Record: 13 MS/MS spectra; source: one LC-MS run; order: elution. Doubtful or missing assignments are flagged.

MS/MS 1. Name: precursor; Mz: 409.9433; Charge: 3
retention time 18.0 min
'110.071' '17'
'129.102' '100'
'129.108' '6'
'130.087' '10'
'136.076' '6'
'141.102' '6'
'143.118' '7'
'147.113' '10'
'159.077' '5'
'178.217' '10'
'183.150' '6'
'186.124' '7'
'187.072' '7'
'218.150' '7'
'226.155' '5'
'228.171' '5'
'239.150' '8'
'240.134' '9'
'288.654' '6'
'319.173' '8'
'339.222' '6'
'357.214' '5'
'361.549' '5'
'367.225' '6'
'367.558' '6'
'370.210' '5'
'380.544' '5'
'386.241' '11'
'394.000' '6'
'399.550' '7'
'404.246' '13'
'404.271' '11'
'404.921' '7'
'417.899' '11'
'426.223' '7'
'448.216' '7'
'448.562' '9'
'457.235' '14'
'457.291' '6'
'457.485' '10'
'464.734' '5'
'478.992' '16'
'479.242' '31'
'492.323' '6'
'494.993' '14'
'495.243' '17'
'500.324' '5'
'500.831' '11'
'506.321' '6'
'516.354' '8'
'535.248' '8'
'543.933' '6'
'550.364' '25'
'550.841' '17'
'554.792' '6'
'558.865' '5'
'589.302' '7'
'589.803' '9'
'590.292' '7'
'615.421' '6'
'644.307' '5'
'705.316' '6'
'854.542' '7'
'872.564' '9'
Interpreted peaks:
147.11	y1+ +K
516.35	y4+ +QKL
615.42	y5+ +V
872.56	y7+ +EK
500.83	y8++ +K
550.36	y9++ +V
228.17	b2+ +KV
129.10	y1-H2O+
130.09	y1-NH3+
854.54	y7-H2O+
404.27	precursor-NH3+++
Possible identities:
1. KVKEKVQKLK (secure)
Molecular formula: C56H106N16O14
Monoisotopic mass: 1226.8074 Da
Matched intensity: 32%
Organism: Homo sapiens

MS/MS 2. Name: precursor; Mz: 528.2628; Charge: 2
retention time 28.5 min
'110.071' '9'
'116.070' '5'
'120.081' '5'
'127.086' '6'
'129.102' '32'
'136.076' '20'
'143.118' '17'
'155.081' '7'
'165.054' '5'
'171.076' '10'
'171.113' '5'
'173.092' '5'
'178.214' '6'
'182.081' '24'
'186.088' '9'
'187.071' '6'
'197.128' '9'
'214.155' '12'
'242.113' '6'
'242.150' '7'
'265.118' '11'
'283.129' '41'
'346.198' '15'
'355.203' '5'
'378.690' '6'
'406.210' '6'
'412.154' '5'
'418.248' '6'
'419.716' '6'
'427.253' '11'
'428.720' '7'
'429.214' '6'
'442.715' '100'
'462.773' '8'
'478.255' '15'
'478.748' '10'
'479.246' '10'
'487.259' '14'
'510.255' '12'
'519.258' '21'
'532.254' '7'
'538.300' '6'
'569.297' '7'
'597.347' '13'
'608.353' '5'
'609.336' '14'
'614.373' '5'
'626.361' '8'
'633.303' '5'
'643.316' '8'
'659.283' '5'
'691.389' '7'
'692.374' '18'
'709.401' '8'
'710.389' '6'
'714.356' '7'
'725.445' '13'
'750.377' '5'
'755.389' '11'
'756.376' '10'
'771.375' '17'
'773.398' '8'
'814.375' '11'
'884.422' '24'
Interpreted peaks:
182.08	y1+ +Y
283.13	y2+ +T
814.38	y7+
242.15	b2+ +QI
626.36	b6+
773.40	b7+ +M(+15.99)
265.12	y2-H2O+
412.15	y3-H2O+
750.38	y7-CH4SO+
538.30	b5-NH3+
608.35	b6-H2O+
609.34	b6-NH3+
709.40	b7-CH4SO+
755.39	b7-H2O+
756.38	b7-NH3+
378.69	b7-NH3++
428.72	b8-H2O++
429.21	b8-NH3++
214.16	a2+
519.26	precursor-H2O++
136.08	immonium Y
Possible identities:
1. QIKGQAM(+15.99)TY (probable)
Molecular formula: C45H74N12O15S
Monoisotopic mass: 1054.5117 Da
Matched intensity: 33%
Organism: Homo sapiens

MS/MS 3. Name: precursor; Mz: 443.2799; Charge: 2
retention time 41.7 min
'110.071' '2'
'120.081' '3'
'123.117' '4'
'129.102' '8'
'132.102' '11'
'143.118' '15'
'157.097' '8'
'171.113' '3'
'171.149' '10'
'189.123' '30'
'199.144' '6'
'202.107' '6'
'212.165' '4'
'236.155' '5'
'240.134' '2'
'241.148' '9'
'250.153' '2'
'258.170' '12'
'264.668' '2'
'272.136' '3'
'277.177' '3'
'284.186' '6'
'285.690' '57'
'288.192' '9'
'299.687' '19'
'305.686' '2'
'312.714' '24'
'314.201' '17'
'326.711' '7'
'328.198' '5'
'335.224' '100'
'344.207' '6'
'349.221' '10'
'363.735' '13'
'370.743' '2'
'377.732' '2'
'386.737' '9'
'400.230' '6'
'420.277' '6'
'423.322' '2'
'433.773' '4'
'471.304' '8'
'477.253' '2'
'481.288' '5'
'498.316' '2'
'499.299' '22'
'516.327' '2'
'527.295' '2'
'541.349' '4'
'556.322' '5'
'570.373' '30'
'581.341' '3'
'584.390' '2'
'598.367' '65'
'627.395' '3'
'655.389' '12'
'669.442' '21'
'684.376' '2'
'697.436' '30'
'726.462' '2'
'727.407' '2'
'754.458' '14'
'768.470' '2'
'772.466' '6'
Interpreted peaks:
132.10	y1+ +I
189.12	y2+ +G
288.19	y3+ +V
272.14	b2+ +RD
400.23	b3+ +K
499.30	b4+ +V
250.15	b4++
598.37	b5+ +V
299.69	b5++
697.44	b6+ +V
349.22	b6++
754.46	b7+ +G
377.73	b7++
171.11	y2-H2O+
481.29	b4-H2O+
241.15	b4-H2O++
581.34	b5-NH3+
471.30	a4+
570.37	a5+
669.44	a6+
726.46	a7+
Possible identities:
1. RDKVVVGI (probable)
Molecular formula: C39H72N12O11
Monoisotopic mass: 884.5444 Da
Matched intensity: 43%
Organism: Homo sapiens

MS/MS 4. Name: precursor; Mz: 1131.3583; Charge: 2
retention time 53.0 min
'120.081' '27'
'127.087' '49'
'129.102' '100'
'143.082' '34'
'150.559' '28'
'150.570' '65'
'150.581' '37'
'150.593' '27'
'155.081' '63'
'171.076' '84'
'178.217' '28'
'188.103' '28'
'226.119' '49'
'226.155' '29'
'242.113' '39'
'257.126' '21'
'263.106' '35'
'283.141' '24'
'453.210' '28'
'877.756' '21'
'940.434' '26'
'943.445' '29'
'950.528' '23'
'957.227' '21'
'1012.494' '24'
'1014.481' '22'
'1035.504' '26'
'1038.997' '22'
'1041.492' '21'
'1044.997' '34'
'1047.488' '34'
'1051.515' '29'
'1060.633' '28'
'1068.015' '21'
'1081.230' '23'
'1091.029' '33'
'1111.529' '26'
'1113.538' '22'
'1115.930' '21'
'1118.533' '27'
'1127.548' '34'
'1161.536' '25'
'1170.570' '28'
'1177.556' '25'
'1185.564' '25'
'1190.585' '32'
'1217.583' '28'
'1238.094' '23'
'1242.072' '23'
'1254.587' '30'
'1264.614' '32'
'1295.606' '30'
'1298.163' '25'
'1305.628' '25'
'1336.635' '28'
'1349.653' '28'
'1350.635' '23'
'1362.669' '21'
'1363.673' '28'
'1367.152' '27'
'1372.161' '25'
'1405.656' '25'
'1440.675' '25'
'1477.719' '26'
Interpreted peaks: no ion series assigned
Possible identities: unidentified

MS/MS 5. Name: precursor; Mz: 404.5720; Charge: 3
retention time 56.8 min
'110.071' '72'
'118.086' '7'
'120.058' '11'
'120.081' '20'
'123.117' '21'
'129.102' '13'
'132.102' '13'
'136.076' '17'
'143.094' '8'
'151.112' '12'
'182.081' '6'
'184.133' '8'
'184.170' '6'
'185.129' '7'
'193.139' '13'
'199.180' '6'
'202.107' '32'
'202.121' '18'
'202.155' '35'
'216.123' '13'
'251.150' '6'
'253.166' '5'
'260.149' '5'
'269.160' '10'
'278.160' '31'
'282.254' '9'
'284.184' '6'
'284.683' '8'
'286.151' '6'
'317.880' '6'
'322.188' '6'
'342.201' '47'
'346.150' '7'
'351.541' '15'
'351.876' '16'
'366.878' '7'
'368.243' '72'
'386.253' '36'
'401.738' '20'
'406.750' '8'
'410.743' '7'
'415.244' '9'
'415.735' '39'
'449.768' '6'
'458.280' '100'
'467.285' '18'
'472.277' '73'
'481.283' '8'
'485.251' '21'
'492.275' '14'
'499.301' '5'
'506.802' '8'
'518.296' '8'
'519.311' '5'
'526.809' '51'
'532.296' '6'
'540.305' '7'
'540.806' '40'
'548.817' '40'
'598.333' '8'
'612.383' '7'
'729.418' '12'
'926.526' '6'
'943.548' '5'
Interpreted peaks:
132.10	y1+ +L
269.16	y2+ +H
286.15	b2+ +RE
342.20	b5++ +QLR
415.74	b6++ +F
943.55	b7+ +L
472.28	b7++
540.81	b8++ +H
251.15	y2-H2O+
926.53	b7-NH3+
532.30	b8-NH3++
110.07	immonium H
120.08	immonium F
Possible identities:
1. REQLRFLHL (probable)
2. RAREVAFIHI (outside chance)
Molecular formula: C55H90N18O13
Monoisotopic mass: 1210.6935 Da
Matched intensity: 29%
Organism: Homo sapiens

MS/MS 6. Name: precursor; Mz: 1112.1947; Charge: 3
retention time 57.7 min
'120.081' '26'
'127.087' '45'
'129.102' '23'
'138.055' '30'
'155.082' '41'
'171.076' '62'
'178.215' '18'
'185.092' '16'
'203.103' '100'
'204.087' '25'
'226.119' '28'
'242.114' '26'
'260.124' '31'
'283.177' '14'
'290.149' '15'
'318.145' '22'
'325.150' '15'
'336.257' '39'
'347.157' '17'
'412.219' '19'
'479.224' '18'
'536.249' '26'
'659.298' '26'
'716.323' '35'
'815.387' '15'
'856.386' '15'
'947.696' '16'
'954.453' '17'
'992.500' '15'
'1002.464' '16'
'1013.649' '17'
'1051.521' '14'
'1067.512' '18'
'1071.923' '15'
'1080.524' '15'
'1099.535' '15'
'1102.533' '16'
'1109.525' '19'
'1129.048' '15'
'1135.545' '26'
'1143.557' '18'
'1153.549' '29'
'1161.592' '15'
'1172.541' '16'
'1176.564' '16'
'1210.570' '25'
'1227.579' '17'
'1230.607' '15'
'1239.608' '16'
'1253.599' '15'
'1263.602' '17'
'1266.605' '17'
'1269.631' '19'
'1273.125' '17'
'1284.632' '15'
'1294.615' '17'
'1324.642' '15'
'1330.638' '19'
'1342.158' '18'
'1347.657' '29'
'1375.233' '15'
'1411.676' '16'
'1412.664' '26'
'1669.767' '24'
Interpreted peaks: no ion series assigned
Possible identities: not identified

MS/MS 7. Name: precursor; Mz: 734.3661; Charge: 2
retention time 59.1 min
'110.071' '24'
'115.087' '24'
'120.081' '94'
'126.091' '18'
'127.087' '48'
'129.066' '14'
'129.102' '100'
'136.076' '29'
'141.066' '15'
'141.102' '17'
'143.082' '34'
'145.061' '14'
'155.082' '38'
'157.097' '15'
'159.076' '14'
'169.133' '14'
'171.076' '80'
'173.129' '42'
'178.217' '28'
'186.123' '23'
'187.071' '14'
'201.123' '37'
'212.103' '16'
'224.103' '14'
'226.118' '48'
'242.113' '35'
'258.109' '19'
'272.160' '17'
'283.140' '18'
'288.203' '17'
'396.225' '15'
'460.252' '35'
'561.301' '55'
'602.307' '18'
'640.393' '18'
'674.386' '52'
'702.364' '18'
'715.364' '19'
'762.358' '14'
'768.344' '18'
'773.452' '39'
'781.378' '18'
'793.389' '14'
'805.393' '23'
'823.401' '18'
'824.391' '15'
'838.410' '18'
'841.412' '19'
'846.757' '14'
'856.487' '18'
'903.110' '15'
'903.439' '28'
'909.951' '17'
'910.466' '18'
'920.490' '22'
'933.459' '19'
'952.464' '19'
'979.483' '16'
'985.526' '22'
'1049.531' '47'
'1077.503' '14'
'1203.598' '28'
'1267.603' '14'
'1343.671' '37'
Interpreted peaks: no ion series assigned
Possible identities: not identified

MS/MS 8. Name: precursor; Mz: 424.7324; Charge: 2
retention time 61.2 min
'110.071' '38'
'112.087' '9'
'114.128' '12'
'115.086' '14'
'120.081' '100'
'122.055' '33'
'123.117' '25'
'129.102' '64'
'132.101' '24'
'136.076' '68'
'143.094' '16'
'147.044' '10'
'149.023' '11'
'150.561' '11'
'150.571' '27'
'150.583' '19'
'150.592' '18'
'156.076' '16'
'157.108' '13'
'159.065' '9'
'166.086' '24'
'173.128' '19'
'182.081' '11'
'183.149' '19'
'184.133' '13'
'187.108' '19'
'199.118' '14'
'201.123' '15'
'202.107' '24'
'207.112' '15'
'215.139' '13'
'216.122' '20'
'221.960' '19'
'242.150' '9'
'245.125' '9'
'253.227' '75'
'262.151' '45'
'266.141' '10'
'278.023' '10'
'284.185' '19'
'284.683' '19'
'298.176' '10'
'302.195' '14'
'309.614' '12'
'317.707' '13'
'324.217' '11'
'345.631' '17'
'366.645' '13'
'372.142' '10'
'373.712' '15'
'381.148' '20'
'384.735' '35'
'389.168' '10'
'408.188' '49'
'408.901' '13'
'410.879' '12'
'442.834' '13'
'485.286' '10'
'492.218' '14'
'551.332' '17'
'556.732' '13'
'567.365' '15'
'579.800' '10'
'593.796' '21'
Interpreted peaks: no ion series assigned
Possible identities: unidentified

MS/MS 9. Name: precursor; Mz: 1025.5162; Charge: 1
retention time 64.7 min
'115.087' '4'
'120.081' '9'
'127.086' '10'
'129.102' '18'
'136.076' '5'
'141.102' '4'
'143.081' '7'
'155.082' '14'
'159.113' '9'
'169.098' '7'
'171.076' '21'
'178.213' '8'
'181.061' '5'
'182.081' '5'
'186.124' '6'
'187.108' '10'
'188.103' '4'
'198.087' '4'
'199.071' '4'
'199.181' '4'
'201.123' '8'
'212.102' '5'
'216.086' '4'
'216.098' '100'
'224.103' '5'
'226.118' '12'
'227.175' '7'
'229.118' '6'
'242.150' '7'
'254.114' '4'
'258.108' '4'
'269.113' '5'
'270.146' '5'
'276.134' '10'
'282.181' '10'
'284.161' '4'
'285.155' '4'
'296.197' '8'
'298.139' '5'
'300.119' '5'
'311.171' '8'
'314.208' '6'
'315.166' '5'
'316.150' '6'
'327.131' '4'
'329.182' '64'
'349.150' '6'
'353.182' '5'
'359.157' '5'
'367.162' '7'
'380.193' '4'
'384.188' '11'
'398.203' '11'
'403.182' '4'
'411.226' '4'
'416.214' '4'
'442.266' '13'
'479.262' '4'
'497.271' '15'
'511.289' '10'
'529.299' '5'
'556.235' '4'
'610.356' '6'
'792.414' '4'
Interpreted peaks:
182.08	y1+ +Y
269.11	y2+ +S
216.10	b2+ +SQ
329.18	b3+ +I
442.27	b4+ +L
529.30	b5+ +S
792.41	y7-H2O+
511.29	b5-H2O+
610.36	b6-H2O+
188.10	a2+
296.20	int ILS-H2O
298.14	int SVE-H2O
314.21	int ILS
316.15	int SVE
403.18	int SVES
136.08	immonium Y
Possible identities:
1. SQILSVESY (probable)
Molecular formula: C45H72N10O17
Monoisotopic mass: 1024.5077 Da
Matched intensity: 42%
Organism: Homo sapiens

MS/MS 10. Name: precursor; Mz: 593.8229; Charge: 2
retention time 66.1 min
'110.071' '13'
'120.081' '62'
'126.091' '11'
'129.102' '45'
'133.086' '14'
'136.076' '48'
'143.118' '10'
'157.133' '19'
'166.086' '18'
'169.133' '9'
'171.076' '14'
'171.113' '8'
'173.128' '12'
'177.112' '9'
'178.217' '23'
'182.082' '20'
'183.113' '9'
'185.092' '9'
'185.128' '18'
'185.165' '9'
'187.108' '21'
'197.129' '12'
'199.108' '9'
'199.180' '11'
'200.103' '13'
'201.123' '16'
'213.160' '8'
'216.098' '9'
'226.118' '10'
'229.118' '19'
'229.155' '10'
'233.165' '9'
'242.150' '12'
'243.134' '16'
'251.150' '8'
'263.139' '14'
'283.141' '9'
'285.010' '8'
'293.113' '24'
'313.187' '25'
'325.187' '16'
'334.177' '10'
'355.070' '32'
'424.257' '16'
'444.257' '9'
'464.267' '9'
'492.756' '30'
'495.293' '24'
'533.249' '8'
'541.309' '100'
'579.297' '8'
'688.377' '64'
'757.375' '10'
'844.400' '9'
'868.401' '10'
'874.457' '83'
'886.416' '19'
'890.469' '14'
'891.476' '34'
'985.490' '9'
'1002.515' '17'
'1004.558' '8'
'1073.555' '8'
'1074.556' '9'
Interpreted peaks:
187.11	y2+ +PA
444.26	y4+ +RT
541.31	y5+ +P
688.38	y6+ +F
874.46	y7+ +W
1002.52	y8+ +Q
1073.56	y9+ +A
185.13	b2+ +LA
313.19	b3+ +Q
985.49	y8-NH3+
492.76	y8-H2O++
157.13	a2+
533.25	int AQWF
120.08	immonium F
1074.56	y9+ isotope
Possible identities:
1. LAQWFPRTPA (secure)
Molecular formula: C57H83N15O13
Monoisotopic mass: 1185.6295 Da
Matched intensity: 40%
Organism: Homo sapiens

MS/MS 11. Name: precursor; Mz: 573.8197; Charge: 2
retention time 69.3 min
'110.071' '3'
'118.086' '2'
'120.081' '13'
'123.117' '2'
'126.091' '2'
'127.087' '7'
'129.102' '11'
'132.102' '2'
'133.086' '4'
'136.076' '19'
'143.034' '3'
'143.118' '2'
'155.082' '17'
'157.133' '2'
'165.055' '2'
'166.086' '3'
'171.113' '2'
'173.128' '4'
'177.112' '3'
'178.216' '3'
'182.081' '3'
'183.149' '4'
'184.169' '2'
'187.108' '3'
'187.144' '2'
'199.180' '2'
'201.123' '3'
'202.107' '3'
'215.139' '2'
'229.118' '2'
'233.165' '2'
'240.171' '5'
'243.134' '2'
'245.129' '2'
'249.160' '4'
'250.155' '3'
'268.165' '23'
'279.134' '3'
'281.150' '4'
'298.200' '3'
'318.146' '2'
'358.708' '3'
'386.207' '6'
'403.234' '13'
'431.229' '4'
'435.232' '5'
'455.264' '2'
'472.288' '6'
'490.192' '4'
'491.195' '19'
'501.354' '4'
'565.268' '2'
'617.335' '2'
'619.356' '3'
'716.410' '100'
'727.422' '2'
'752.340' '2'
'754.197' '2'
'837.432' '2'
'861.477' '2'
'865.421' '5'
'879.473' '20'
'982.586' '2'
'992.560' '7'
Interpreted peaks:
118.09	y1+ +V
472.29	y4+ +PRT
619.36	y5+ +F
716.41	y6+ +P
358.71	y6++
879.47	y7+ +Y
992.56	y8+ +L
155.08	b2+ +GP
268.17	b3+ +L
431.23	b4+ +Y
201.12	y2-H2O+
455.26	y4-NH3+
250.16	b3-H2O+
127.09	a2+
240.17	a3+
403.23	a4+
245.13	int PF
120.08	immonium F
136.08	immonium Y
Possible identities:
1. GPLYPFPRTV (probable)
Molecular formula: C56H83N13O13
Monoisotopic mass: 1145.6233 Da
Matched intensity: 63%
Organism: Homo sapiens

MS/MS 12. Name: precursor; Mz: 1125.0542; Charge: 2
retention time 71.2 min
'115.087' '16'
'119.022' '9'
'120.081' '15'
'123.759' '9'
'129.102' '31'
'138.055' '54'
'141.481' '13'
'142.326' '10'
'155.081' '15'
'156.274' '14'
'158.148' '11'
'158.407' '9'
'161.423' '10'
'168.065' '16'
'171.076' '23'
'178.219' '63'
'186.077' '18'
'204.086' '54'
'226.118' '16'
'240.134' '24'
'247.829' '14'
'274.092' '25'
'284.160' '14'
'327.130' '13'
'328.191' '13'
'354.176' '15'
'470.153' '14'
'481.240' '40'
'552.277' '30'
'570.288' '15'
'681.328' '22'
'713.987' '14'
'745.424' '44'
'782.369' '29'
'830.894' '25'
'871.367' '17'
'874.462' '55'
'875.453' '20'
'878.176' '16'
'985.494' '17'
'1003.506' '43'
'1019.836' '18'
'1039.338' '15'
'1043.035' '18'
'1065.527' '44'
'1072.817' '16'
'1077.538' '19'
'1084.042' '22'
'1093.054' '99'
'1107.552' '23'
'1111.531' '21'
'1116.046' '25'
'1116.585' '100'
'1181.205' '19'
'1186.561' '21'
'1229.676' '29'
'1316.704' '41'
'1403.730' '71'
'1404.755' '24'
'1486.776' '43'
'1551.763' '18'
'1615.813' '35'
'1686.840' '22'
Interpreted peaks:
745.42	y7+
874.46	y8+ +E
1003.51	y9+ +E
1116.59	y10+ +L
1229.68	y11+ +I
1316.70	y12+ +S
1403.73	y13+ +S
240.13	b2+ +(-17.03)-QK
570.29	b6+
830.89	b15++
1065.53	b20++
985.49	y9-H2O+
1486.78	y14-CH4SO+
1615.81	y15-CH4SO+
481.24	b5-H2O+
552.28	b6-H2O+
681.33	b7-H2O+
782.37	b8-CH4SO+
1093.05	precursor-CH4SO++
1116.05	precursor-H2O++
Possible identities:
1. (-17.03)-QKTGTAEM(+15.99)SSILEERILGADT (secure)
Molecular formula: C93H157N25O37S
Monoisotopic mass: 2248.0893 Da
Matched intensity: 50%
Organism: Homo sapiens

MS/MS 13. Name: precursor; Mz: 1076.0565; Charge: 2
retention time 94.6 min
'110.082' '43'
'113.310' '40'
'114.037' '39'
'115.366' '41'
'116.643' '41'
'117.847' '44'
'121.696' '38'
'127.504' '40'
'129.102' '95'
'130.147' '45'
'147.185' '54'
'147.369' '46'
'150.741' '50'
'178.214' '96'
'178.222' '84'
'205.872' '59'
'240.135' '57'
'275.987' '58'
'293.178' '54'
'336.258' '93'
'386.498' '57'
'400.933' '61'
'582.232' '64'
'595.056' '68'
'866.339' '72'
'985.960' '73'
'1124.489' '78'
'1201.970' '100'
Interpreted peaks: no ion series assigned
Possible identities: unidentified

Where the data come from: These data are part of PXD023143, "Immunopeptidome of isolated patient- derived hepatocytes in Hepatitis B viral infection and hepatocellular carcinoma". The sample was prepared from Homo sapiens. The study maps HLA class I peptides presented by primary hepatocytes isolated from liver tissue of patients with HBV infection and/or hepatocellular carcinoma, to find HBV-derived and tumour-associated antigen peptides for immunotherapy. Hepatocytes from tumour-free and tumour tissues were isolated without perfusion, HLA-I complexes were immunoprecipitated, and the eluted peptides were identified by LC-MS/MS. Sample details: extract: HLA-I bound peptides (immunoprecipitation). Prep note: protease digestion skipped. Fragment spectra were generated by HCD and measured on Orbitrap Fusion Lumos.